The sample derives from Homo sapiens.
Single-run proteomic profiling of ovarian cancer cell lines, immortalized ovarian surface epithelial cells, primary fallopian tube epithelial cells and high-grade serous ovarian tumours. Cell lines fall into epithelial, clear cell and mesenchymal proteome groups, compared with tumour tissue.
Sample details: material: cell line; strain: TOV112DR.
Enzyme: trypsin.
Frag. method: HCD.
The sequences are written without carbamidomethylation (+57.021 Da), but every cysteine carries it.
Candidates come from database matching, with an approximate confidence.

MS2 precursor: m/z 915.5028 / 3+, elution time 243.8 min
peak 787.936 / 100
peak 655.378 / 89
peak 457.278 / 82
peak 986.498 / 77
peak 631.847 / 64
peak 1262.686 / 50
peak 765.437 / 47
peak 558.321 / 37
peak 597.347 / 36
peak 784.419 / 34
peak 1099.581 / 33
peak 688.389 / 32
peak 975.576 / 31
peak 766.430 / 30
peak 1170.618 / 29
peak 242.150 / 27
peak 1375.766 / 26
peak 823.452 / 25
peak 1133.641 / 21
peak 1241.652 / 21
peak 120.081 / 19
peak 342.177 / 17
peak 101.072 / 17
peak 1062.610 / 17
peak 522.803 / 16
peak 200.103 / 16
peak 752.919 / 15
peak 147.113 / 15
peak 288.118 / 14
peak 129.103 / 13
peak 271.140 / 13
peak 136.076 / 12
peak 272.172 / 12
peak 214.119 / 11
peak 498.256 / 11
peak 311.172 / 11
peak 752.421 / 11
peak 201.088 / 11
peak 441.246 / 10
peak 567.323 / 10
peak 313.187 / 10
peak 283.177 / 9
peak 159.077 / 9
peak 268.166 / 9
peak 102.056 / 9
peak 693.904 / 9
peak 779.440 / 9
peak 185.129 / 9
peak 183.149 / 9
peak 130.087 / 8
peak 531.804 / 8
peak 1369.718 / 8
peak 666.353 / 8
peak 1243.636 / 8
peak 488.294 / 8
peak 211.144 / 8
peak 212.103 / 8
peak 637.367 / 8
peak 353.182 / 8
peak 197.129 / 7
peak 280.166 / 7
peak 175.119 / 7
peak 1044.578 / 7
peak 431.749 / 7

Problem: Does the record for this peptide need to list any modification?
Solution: Yes, report carbamylation on the N-terminus.

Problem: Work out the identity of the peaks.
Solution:
147.113 → y1
457.278 → y5
558.321 → y6
655.378 → y7
784.419 → y8
986.498 → y10
1099.581 → y11
1170.618 → y12
1241.652 → y13
1369.718 → y14
214.119 → b2
342.177 → b3
441.246 → b4
597.347 → b5
765.437 → b7
431.749 → b8++
975.576 → b9
488.294 → b9++
1062.610 → b10
531.804 → b10++
1133.641 → b11
567.323 → b11++
1262.686 → b12
631.847 → b12++
1375.766 → b13
688.389 → b13++
752.421 → b14++
787.936 → b15++
823.452 → b16++
129.103 → y1-H2O
130.087 → y1-NH3
637.367 → y7-H2O
522.803 → b10-H2O++
159.077 → internal SA
183.149 → internal PL-CO
185.129 → internal AL
200.103 → internal QA
201.088 → internal AE
211.144 → internal PL
212.103 → internal PGG
242.150 → internal LQ
271.140 → internal QAA
288.118 → internal SAE
311.172 → internal PGGV
313.187 → internal LQA
353.182 → internal PTPG
498.256 → internal PLSAE
101.072 → Q immonium
102.056 → E immonium
752.919 → b14++ 13C

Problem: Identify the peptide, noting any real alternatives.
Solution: [Carbamyl]-GLQVRPAPLSAELQAALAMEPTPGGVK (confident)

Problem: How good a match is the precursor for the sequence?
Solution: The calculated value is m/z 915.4970, and the resulting error is +6.4 ppm.

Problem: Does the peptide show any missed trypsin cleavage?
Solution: Count: 0.